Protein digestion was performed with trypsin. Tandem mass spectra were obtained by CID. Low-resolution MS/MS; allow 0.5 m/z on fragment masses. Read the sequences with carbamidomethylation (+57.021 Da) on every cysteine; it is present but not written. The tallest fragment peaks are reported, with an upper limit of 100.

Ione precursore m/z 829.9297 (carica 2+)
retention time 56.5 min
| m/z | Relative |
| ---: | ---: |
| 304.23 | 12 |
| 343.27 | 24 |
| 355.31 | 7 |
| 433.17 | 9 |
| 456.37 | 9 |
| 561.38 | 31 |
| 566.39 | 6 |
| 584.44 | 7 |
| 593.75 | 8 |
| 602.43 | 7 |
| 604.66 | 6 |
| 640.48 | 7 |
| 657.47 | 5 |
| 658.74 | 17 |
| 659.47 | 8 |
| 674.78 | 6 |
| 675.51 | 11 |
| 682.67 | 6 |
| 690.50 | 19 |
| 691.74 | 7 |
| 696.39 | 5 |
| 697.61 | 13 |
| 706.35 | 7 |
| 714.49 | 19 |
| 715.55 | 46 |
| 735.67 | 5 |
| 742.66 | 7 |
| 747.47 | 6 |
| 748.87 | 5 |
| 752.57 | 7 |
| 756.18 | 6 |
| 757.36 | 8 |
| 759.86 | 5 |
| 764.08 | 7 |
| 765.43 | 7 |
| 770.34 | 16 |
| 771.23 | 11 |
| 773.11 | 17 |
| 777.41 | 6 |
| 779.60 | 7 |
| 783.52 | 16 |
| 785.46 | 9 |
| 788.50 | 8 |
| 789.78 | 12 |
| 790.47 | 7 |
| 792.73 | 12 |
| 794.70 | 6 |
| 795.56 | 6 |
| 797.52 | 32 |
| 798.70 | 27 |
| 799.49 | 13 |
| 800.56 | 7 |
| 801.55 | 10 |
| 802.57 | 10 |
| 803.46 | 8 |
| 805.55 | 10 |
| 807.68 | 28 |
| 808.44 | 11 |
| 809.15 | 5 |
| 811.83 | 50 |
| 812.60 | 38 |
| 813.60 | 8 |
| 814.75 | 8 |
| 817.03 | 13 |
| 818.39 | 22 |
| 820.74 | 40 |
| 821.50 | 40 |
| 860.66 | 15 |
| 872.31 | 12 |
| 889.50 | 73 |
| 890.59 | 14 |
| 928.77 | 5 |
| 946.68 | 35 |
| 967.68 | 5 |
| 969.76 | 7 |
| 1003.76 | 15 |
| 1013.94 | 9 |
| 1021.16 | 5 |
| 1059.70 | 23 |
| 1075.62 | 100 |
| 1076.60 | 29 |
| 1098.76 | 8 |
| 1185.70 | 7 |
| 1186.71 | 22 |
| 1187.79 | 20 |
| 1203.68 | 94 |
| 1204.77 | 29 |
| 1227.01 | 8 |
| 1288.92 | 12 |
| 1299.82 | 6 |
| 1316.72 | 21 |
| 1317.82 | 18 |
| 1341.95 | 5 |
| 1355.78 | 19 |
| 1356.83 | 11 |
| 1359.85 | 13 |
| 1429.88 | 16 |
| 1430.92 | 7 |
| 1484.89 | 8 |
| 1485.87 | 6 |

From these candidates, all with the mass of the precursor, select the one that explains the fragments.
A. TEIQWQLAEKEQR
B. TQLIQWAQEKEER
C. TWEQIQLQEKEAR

Selected: B, TQLIQWAQEKEER. Matched ions (b and y): 7 for A, 24 for B and 4 for C.

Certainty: near certain, 99%
Identified fragments: 304.23 -> y2 | 433.17 -> y3 | 561.38 -> y4 | 690.50 -> y5 | 818.39 -> y6 | 889.50 -> y7 | 1075.62 -> y8 | 1203.68 -> y9 | 602.43 -> y9^2+ | 1316.72 -> y10 | 1429.88 -> y11 | 715.55 -> y11^2+ | 779.60 -> y12^2+ | 343.27 -> b3 | 456.37 -> b4 | 584.44 -> b5 | 1098.76 -> b9 | 1355.78 -> b11 | 1484.89 -> b12 | 1185.70 -> y9-H2O | 566.39 -> b5-H2O | 752.57 -> b6-H2O | 820.74 -> p-H2O^2+ | 890.59 -> y7 isotope | 1076.60 -> y8 isotope | 1204.77 -> y9 isotope | 1317.82 -> y10 isotope | 1356.83 -> b11 isotope | 1430.92 -> y11 isotope | 1485.87 -> b12 isotope